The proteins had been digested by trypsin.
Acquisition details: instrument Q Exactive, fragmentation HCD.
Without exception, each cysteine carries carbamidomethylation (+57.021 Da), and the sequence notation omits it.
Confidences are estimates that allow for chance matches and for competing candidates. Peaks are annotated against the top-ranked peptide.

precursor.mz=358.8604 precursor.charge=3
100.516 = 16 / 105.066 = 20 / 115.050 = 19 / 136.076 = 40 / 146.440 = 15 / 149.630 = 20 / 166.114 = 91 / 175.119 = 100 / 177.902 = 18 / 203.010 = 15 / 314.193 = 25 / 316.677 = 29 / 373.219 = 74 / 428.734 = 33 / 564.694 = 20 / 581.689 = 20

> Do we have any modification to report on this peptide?
No modifications to list.

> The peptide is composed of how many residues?
10 residues long.

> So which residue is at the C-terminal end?
Arginine, symbol R.

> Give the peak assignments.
{"b2": 115.05, "y2^2": 166.11, "y1": 175.12, "y2-NH3": 314.19, "y5^2": 316.68, "y6^2": 373.22, "y7-NH3^2": 428.73}

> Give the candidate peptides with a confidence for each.
- GGSQLSVDRR	99%